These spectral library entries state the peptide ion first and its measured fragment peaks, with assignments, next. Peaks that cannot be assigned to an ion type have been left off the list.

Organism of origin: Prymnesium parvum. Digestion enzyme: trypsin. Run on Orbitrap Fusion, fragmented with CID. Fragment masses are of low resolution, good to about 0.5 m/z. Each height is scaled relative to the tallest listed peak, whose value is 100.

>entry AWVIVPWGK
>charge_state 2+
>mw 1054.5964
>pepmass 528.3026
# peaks
159.07 <3> <imm. W>; 187.12 <16> <y2-NH3>; 230.14 <13> <a2>; 240.10 <6> <b2-H2O>; 258.13 <93> <b2>
357.15 <58> <b3>; 470.24 <32> <b4>; 487.26 <44> <y4>; 519.30 <9> <p-H2O++>; 569.40 <34> <b5>
586.34 <45> <y5>; 699.46 <100> <y6>; 798.52 <97> <y7>
Chance of being right: 99%

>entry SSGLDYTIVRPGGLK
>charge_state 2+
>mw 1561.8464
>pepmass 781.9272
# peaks
471.24 <55> <y5>; 552.29 <54> <y10++>; 623.39 <18> <b6>; 627.46 <92> <y6>; 666.37 <22> <y12++>
694.85 <32> <y13++>; 726.52 <67> <y7>; 772.84 <100> <p-H2O++>; 819.33 <30> <b8-H2O>; 837.36 <19> <b8>
839.46 <30> <y8>; 918.46 <18> <b9-H2O>; 940.62 <95> <y9>; 1092.61 <72> <b10>; 1103.73 <55> <y10>
1218.73 <44> <y11>
Chance of being right: 99%